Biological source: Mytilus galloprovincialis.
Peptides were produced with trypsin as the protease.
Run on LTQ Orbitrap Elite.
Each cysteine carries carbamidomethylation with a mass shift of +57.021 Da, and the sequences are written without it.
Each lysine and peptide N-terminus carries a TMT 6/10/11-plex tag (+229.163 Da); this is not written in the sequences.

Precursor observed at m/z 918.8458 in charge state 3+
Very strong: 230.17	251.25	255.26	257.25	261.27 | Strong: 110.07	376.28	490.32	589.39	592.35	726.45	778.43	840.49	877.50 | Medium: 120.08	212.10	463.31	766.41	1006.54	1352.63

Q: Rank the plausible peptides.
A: FLVHNPNLQTLELEVWESK (very high, 99%)

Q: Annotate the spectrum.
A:
- imm H, 110.07
- imm F, 120.08
- int. NP, 212.10
- tag ion, 230.17
- y1, 376.28
- y2, 463.31
- b2, 490.32
- b3, 589.39
- y3, 592.35
- b4, 726.45
- y4, 778.43
- b5, 840.49
- y5, 877.50
- y6, 1006.54

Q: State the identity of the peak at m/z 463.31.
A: m/z 463.31 corresponds to y2, i.e. the last 2 residues (SK), charge 1+.

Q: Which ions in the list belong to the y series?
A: y1, y2, y3, y4, y5 and y6.